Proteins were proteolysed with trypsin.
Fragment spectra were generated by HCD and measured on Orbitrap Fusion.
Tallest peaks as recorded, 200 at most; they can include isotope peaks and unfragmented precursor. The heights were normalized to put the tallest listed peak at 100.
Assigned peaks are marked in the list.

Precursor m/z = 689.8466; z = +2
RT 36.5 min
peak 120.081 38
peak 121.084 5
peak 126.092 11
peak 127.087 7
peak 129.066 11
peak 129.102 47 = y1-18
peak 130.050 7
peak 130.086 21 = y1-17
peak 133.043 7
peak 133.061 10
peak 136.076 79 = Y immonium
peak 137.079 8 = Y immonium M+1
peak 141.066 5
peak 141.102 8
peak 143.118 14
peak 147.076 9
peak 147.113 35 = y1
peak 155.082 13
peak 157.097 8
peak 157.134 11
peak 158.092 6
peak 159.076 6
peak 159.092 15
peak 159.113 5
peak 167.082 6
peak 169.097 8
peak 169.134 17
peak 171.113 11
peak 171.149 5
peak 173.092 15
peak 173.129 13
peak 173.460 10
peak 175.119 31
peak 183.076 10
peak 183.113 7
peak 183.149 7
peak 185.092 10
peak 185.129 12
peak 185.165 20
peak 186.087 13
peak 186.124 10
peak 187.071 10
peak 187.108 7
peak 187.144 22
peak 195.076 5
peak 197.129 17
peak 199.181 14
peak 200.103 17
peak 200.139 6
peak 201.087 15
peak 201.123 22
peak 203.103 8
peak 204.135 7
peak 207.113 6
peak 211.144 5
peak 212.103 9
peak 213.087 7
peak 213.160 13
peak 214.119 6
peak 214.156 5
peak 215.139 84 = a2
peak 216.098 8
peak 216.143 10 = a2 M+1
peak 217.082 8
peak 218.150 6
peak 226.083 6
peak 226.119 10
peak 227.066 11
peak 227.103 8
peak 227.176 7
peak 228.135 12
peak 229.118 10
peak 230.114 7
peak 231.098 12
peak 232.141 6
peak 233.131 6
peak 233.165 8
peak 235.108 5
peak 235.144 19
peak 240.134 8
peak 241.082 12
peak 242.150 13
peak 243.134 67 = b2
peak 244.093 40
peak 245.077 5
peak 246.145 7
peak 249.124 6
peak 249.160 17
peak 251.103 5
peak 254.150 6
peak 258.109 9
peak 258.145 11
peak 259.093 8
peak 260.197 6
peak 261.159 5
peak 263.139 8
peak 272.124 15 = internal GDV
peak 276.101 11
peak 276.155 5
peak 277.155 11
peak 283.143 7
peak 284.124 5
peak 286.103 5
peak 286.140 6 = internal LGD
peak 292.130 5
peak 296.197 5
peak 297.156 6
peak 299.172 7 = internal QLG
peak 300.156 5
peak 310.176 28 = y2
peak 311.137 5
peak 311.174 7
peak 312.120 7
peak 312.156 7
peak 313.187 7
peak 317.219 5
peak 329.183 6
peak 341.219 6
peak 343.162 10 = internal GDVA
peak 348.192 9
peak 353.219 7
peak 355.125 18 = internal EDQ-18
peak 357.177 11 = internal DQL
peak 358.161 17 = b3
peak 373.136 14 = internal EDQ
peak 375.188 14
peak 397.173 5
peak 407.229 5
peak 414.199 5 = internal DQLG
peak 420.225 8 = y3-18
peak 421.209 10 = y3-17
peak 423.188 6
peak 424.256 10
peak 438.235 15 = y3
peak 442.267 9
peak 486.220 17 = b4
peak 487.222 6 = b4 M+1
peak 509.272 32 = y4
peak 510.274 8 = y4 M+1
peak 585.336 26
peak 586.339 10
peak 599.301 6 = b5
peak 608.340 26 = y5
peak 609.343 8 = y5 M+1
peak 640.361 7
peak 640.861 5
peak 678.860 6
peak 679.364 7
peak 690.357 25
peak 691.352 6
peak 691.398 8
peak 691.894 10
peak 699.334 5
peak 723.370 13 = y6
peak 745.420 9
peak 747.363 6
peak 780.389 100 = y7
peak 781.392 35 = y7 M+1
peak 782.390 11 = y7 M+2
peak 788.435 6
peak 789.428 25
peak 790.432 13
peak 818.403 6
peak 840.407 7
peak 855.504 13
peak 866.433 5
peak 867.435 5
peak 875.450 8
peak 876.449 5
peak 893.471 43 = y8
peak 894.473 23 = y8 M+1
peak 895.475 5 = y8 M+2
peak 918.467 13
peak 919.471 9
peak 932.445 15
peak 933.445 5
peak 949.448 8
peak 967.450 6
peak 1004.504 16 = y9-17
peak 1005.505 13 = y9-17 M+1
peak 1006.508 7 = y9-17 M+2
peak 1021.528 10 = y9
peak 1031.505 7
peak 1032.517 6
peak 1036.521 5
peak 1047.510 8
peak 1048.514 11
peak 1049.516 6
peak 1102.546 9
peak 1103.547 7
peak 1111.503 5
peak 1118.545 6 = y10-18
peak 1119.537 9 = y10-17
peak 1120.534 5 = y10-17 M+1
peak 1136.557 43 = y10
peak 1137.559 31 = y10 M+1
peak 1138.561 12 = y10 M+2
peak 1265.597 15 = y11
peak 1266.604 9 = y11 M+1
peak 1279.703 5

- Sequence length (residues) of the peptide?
  Length: 12 residues.

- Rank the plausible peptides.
  IEDQLGDVAQYK (confident, 99%)

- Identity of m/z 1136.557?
  The ion y10 gives the peak at m/z 1136.557; it corresponds to the last 10 residues (DQLGDVAQYK), charge 1+.

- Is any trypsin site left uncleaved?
  None were missed.

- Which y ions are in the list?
  y1, y2, y3, y4, y5, y6, y7, y8, y9, y10 and y11.